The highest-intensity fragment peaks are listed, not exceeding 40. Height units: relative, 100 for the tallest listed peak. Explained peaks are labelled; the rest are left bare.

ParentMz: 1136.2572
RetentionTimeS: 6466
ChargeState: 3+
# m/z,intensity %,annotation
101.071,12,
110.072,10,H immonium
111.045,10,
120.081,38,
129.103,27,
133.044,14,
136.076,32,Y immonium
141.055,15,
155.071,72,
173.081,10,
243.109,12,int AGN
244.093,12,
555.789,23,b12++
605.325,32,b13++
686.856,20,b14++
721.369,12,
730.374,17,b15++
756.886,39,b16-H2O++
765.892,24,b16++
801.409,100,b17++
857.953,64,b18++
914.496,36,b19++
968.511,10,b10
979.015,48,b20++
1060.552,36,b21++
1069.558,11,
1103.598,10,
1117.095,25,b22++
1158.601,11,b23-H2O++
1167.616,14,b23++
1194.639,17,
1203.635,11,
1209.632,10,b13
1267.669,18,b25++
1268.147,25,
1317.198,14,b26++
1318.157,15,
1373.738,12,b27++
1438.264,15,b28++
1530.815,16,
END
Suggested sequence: TTSHGRVGATAAVYSAAILEYLTAEVLELAGNAS (confidence 90%)
Modifications: none
Elemental formula: C149H240N40O51
Calculated monoisotopic mass: 3405.7416 Da
Precursor error: +2.4 ppm
Observed mass: 3405.750 Da
Peptide ends: one end was not made by the enzyme
Stretches of unproven order: T1-T10, A24-E25, L29-S34

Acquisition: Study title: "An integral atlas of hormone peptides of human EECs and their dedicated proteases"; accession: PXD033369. Origin (species): Homo sapiens. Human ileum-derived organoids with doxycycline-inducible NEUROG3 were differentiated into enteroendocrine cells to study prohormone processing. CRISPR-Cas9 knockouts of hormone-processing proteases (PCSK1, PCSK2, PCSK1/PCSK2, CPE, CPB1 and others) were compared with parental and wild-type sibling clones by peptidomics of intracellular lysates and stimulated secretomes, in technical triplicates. Lysates: urea lysis, methanol/chloroform peptide extraction; supernatants acidified. Reduction/alkylation, Oasis HLB SPE. Nano-LC C18 (Poroshell 50 cm), 95 min gradient, Orbitrap Exploris 480 DDA, stepped HCD. Experimental condition: genotype: CPE knockout. The enzyme used for digestion was trypsin. Instrument of acquisition: Orbitrap Exploris 480.